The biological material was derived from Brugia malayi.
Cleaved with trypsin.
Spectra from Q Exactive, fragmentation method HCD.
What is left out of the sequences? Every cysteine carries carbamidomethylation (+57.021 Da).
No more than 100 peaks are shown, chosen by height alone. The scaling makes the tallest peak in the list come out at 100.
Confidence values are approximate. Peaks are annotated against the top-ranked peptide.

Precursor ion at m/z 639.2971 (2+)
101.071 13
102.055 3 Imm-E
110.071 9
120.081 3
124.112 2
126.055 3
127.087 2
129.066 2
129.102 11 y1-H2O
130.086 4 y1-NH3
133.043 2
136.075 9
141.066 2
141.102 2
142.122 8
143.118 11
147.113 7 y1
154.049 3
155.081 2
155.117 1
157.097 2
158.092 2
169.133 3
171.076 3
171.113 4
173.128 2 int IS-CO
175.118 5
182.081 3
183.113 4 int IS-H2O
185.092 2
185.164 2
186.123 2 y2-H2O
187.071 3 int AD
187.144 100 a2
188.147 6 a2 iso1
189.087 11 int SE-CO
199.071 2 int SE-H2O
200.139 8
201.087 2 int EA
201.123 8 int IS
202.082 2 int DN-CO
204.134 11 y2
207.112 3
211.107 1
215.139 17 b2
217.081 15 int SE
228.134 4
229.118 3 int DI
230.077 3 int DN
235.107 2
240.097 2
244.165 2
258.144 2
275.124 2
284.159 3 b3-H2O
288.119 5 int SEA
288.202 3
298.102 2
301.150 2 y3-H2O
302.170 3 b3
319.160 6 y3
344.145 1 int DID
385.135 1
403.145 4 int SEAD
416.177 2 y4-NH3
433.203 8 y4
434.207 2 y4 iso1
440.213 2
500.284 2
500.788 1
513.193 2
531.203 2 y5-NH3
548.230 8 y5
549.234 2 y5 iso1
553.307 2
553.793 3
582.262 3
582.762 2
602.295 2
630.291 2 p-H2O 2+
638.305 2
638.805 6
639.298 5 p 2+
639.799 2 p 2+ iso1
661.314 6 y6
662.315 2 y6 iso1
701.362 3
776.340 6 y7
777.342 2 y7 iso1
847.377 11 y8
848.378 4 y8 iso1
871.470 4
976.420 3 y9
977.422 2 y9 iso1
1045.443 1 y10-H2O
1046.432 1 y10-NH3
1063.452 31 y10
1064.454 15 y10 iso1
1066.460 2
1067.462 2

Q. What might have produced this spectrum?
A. TISEADIDNDGK - 0.99

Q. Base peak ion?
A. The annotation at m/z 187.144 is a2, which stands for the first 2 residues (TI), charge 1+, minus CO.

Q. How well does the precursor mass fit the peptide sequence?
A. The m/z should be 639.2964 in theory, so the error is +1.1 ppm.